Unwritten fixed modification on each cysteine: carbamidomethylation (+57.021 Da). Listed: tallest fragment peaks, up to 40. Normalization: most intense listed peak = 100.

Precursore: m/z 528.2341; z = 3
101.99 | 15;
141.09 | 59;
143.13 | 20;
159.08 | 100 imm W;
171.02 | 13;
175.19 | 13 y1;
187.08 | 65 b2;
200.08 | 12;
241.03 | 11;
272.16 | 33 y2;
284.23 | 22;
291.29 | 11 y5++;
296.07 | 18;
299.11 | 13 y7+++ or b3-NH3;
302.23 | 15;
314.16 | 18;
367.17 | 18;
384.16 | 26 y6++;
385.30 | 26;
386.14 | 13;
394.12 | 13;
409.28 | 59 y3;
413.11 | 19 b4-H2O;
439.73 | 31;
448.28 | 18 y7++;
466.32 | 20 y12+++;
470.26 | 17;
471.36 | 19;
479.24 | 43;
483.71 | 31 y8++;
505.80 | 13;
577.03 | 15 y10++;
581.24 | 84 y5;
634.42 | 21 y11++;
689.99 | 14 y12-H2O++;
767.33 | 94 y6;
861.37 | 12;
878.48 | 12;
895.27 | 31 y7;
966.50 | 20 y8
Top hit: GEEDSVAQWGDHPR
How sure: 0.99
Modifications: none
Monoisotopic mass: 1581.6808 Da
Bond coverage: 10 of 13
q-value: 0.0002
Measured neutral mass: 1581.680 Da
Stretches of unproven order: G1-E2, S5-V6, G10-D11

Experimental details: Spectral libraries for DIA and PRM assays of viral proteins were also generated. The peptides come from proteins digested with trypsin. MS used: Orbitrap Fusion Lumos. The fragment scans are low resolution (about ±0.5 m/z).